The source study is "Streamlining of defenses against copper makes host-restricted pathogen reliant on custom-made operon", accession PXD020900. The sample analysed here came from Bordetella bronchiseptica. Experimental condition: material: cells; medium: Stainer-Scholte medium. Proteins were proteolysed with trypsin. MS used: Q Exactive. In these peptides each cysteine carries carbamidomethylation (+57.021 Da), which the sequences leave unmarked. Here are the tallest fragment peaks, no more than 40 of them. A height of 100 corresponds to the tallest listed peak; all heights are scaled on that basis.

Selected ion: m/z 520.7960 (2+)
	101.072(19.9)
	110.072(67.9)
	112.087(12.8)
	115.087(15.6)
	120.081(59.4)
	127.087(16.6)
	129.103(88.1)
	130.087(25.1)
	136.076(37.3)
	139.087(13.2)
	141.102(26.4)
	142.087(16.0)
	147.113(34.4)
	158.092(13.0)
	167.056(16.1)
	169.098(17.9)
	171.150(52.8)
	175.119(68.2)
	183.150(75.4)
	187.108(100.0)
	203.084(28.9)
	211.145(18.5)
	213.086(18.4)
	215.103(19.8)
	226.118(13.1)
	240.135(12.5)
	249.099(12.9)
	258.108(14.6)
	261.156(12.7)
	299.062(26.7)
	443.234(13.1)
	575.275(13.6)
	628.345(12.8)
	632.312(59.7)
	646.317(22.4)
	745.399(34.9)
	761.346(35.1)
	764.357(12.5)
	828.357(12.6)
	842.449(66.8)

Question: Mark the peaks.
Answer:
| m/z | ion |
|---|---|
| 175.119 | y1 |
| 632.312 | y5 |
| 745.399 | y6 |
| 842.449 | y7 |
| 158.092 | y1-NH3 |
| 171.150 | a2 |
| 101.072 | immonium Q |
| 112.087 | immonium R-NH3 |

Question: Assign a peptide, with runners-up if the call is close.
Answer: VVPLNSQQR 99%

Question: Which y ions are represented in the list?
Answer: y1, y5, y6 and y7.

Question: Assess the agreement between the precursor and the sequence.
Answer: m/z calculated: 520.7960. Resulting error: 0.0 ppm.